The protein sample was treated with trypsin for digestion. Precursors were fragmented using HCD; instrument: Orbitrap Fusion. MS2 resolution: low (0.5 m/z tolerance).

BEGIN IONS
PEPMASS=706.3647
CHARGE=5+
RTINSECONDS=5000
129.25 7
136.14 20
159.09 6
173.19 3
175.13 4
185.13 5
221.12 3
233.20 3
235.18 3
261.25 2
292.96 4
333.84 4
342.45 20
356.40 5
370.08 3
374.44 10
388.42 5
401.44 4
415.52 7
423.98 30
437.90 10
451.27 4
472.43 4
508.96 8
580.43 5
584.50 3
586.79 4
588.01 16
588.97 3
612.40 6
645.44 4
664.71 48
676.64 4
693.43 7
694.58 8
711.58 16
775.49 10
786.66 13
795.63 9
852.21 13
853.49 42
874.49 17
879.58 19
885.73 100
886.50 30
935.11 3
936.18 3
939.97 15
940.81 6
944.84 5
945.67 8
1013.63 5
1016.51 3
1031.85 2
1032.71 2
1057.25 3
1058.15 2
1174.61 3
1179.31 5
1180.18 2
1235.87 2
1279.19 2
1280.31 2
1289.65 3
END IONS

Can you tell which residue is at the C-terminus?
Arginine (R).

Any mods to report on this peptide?
No.

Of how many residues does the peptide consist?
29 residues.

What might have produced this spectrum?
KLKEIVYPSIDESHWLSNVDGTHWLEYIR (firm, 99%)

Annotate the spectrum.
136.14 -> immonium Y; 159.09 -> immonium W; 175.13 -> y_1; 342.45 -> a_3; 356.40 -> b_6 2+; 437.90 -> b_7 2+; 451.27 -> y_3; 508.96 -> y_7 2+; 580.43 -> y_4; 588.01 -> y_9 2+; 612.40 -> b_5; 645.44 -> y_10 2+; 694.58 -> b_6-NH3; 711.58 -> b_6; 786.66 -> y_19 3+; 795.63 -> y_13 2+; 852.21 -> y_14 2+; 853.49 -> y_21 3+; 874.49 -> b_7; 879.58 -> y_6; 885.73 -> y_22 3+; 939.97 -> y_23 3+ or b_24-H2O 3+; 1016.51 -> y_7; 1057.25 -> y_17 2+; 1174.61 -> y_9; 1179.31 -> y_19 2+; 1289.65 -> y_10

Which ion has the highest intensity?
Ion: y_22 3+. m/z: 885.73. Corresponds to the last 22 residues (PSIDESHWLSNVDGTHWLEYIR), charge 3+.

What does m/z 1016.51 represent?
Peak at m/z 1016.51, assigned y_7: the last 7 residues (HWLEYIR), charge 1+.

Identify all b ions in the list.
b5, b6 and b7.